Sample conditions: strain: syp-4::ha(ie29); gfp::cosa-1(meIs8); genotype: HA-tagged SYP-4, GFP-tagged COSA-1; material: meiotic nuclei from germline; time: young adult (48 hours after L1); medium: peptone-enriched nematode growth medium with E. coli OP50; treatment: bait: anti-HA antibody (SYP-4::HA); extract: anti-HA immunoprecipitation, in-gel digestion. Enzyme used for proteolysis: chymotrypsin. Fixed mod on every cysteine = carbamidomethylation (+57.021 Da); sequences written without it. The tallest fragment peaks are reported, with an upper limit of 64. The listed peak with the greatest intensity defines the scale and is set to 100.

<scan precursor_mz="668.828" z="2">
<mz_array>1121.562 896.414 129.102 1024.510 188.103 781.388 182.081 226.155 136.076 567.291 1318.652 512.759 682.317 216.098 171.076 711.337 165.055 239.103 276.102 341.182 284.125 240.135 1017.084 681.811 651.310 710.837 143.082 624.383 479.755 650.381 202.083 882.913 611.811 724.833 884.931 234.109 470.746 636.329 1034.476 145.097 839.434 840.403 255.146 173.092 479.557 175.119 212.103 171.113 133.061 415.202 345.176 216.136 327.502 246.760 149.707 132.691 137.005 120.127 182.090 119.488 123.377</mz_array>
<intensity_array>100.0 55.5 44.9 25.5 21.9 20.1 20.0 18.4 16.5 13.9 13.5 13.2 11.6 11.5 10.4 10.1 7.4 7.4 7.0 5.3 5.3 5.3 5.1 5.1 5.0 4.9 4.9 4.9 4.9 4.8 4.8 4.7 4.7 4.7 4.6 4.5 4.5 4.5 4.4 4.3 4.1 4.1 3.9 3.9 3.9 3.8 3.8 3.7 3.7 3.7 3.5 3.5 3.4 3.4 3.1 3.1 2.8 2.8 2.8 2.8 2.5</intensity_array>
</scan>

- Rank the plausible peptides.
  NTPKDVDRQTY
Reliability: confident, 99%
Other possibilities: none in contention

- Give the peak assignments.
  y1+ (182.081), y4+ (567.291), y5+ (682.317), y6+ (781.388), y7+ (896.414), y8+ (1024.510), y8++ (512.759), y9+ (1121.562), y10++ (611.811), b2+ (216.098), a2+ (188.103), int(PK) (226.155), int(PKD) (341.182), Y immonium (136.076)

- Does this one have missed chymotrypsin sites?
  No missed sites.

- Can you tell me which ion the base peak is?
  At m/z 1121.562 the ion is y9+, which denotes the last 9 residues (PKDVDRQTY), charge 1+.

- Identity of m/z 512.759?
  The ion observed at m/z 512.759 is y8++. It represents the last 8 residues (KDVDRQTY), charge 2+.